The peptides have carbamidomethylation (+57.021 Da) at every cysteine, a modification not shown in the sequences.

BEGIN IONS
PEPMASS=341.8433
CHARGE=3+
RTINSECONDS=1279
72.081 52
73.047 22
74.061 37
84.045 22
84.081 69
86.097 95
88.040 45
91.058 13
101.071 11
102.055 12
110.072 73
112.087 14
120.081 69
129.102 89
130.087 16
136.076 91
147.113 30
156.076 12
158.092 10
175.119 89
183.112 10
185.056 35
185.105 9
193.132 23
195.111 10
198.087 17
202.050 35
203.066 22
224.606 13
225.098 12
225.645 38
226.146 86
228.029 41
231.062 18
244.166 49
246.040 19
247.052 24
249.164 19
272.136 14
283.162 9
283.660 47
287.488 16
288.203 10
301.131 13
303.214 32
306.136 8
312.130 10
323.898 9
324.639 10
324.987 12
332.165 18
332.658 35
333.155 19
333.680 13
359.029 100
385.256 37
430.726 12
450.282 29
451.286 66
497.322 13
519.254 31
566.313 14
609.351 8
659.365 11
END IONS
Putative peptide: YHNSHPLR
Match confidence: very strong, 99%
Modifications: none | Molecular formula: C45H66N16O12 | Calculated mass: 1022.5046 Da | Share of listed intensity explained: 25% | Cleavages seen: 6 of 7 | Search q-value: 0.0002 | Protein: Probable splicing factor YJU2B (YJU2B, P13994) | Protein's organism: Homo sapiens | Observed mass: 1022.508 Da | Residues whose order the peaks leave open: S4-H5
Peak labels: 86.097 [imm(L/I)], 110.072 [imm(H)], 112.087 [imm(R-NH3)], 136.076 [imm(Y)], 158.092 [y1-NH3], 175.119 [y1], 193.132 [y3++], 287.488 [y7+++], 288.203 [y2], 301.131 [b2], 385.256 [y3], 430.726 [y7++], 609.351 [y5]

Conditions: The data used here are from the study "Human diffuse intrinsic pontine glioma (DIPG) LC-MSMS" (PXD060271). The sample originates from Homo sapiens. Conditions of this sample: material: cells; extract: anti-Flag immunoprecipitation. Proteins were digested with trypsin. Spectra from Q Exactive HF, fragmentation method HCD.